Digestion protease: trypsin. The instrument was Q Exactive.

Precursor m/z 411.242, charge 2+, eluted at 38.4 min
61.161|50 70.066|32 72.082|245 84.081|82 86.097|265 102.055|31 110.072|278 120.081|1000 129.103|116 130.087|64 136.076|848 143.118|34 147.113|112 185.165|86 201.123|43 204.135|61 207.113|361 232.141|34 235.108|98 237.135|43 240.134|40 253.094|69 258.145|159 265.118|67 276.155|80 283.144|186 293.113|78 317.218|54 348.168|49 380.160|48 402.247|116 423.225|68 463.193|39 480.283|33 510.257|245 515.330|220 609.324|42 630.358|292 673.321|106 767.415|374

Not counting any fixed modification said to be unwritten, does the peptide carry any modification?
No, there is none to report.

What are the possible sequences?
VLEYLGK
Conf.: 98%

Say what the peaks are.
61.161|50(unknown) 70.066|32(unknown) 72.082|245(imm V) 84.081|82(imm K-NH3) 86.097|265(imm L/I) 102.055|31(imm E) 110.072|278(unknown) 120.081|1000(unknown) 129.103|116(y1-H2O) 130.087|64(y1-NH3) 136.076|848(imm Y) 143.118|34(unknown) 147.113|112(y1) 185.165|86(a2) 201.123|43(unknown) 204.135|61(y2) 207.113|361(unknown) 232.141|34(unknown) 235.108|98(unknown) 237.135|43(unknown) 240.134|40(unknown) 253.094|69(unknown) 258.145|159(unknown) 265.118|67(unknown) 276.155|80(unknown) 283.144|186(unknown) 293.113|78(unknown) 317.218|54(y3) 348.168|49(unknown) 380.160|48(unknown) 402.247|116(unknown) 423.225|68(unknown) 463.193|39(unknown) 480.283|33(y4) 510.257|245(unknown) 515.330|220(unknown) 609.324|42(y5) 630.358|292(unknown) 673.321|106(unknown) 767.415|374(unknown)
Probably co-isolated: AYEVHDLGIGR, 3+, precursor 410.55. Ions: 232.141 y2, 235.108 b2, 402.247 y4, 515.330 y5, 630.358 y6, 767.415 y7